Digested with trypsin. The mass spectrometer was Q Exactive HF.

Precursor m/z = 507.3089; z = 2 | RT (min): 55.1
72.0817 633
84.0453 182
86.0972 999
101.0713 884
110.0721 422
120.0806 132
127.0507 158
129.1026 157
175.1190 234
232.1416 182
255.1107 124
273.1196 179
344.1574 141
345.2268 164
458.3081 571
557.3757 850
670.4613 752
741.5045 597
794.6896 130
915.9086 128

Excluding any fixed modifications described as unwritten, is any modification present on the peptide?
Modifications to report: none.

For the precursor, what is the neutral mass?
From (m/z − 1.00728) × 2 we get 1012.603 Da.

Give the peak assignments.
y1 at 175.1190, y2 at 232.1416, y3 at 345.2268, y4 at 458.3081, y5 at 557.3757, y6 at 670.4613, y7 at 741.5045, b3 at 273.1196, b4 at 344.1574, b2-H2O at 127.0507, b3-H2O at 255.1107, imm(V) at 72.0817, imm(Q-NH3) at 84.0453, imm(L/I) at 86.0972, imm(Q) at 101.0713

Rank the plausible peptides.
GSQALVLLGR
ID confidence: 99%
Lower-ranked matches: n/a

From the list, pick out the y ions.
y1, y2, y3, y4, y5, y6 and y7.

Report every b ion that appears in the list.
b3 and b4.

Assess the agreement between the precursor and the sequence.
From the calculated m/z, 507.3087, an error of +0.3 ppm follows.

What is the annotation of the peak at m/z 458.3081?
Identity of m/z 458.3081: y4 - the last 4 residues (LLGR), charge 1+.